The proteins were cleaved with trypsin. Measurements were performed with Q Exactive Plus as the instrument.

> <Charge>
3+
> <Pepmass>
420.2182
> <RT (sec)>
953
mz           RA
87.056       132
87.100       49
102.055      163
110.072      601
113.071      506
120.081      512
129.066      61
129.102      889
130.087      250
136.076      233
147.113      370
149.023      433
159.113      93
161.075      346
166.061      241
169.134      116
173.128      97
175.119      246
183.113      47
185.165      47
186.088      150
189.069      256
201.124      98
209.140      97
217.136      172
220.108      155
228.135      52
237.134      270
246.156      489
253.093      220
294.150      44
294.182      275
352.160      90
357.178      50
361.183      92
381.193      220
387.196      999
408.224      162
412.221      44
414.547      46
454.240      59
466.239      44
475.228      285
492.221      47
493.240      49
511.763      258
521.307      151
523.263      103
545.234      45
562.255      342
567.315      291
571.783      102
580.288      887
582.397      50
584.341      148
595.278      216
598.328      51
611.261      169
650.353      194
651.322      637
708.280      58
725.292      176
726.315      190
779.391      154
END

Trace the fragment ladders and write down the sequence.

Precursor (3+) at m/z 420.2182: neutral mass 1257.633 Da.

y fragments, read from the C-terminus, starting with one water and one proton (19.018):
y1 147.113: +128.095 = K
y2 294.182: +147.069 = F
y3 408.224: +114.042 = N
y4 521.307: +113.083 = L/I
y5 650.353: +129.046 = E
y6 779.391: +129.038 = E
Going from the last y ion to the whole peptide (MH+): 479.25 = unidentified residues

Take a proton (1.007) as the start and read the b series from the N-terminus:
b2 237.134: +236.127 = tentatively H + V, order unknown
b3 352.160: +115.026 = D

The complement of y 779.391 lies 128.10 from b 352.160: K

So far the sequence reads [236.127 Da]DKEELNFK, with masses in place of the unread parts. L = Leu or Ile.

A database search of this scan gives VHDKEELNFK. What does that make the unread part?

Gap 236.127 -> VH (236.127)
Calculated mass 1257.635 Da; observed 1257.633 Da.

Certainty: 99%
Assignments:
m/z 87.056: Imm-N
m/z 102.055: Imm-E
m/z 110.072: Imm-H
m/z 120.081: Imm-F
m/z 129.102: y(1)-H2O
m/z 130.087: y(1)-NH3
m/z 147.113: y(1)
m/z 209.140: a(2)
m/z 237.134: b(2)
m/z 294.182: y(2)
m/z 352.160: b(3)
m/z 357.178: int(ELN)
m/z 381.193: y(6)-H2O++
m/z 387.196: y(9)+++
m/z 408.224: y(3)
m/z 414.547: prec-NH3+++
m/z 454.240: y(7)++
m/z 511.763: y(8)++
m/z 521.307: y(4)
m/z 571.783: y(9)-NH3++
m/z 580.288: y(9)++
m/z 650.353: y(5)
m/z 779.391: y(6)